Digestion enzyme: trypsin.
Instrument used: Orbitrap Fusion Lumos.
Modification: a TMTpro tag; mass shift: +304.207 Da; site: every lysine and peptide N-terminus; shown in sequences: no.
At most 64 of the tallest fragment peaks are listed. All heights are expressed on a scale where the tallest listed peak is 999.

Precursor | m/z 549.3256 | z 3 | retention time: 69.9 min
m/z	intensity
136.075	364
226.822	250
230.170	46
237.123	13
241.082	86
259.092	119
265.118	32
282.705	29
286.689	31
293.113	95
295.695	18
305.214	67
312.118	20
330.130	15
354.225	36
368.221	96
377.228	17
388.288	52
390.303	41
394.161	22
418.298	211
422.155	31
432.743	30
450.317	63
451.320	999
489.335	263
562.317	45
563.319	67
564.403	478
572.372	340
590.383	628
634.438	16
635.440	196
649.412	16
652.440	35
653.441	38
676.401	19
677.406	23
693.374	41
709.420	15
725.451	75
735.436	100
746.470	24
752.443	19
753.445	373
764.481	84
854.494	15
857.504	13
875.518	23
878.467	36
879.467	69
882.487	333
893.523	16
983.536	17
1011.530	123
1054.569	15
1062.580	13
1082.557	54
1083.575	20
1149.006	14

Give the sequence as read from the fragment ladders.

From precursor m/z 549.3256 and charge 3+, the neutral mass comes to 1644.955 Da.

y fragments, read from the C-terminus, starting with one water and one proton (19.018):
y1 451.320: +432.302 = K(+304.21)
y2 564.403: +113.083 = L/I
y3 635.440: +71.037 = A
y4 764.481: +129.041 = E
y5 893.523: +129.042 = E
Between the last y ion and the whole peptide (MH+): 752.44 = an open gap

The b series is read from the N-terminus and starts from a proton (1.007):
b1 418.298: +417.291 = L/I with the terminal +304.21
b2 489.335: +71.037 = A
b3 590.383: +101.048 = T
b4 753.445: +163.062 = Y
b5 882.487: +129.042 = E
b6 1011.530: +129.043 = E
b7 1082.557: +71.027 = A
Remainder from the last b ion to MH+ minus water: 545.39 = perhaps K(+304.21) + L/I (order unknown)

The peptide assignment is IATYEEALK, for which the calculated mass is 1644.958 Da. These steps cannot tell L from I.

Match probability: 0.99
Matched peaks:
ion	m/z
immonium Y	136.075
internal TY-CO	237.123
internal EE-H2O	241.082
internal EE	259.092
internal TY	265.118
y2²⁺	282.705
internal YE	293.113
whole tag	305.214
internal EEA-H2O	312.118
internal EEA	330.130
a1	390.303
internal TYE	394.161
b1	418.298
internal YEE	422.155
y1	451.320
b2	489.335
y2	564.403
b3-H2O	572.372
b3	590.383
y3	635.440
a4	725.451
b4-H2O	735.436
y4-H2O	746.470
b4	753.445
y4	764.481
a5	854.494
y5-H2O	875.518
b5	882.487
y5	893.523
a6	983.536
b6	1011.530
a7	1054.569
b7	1082.557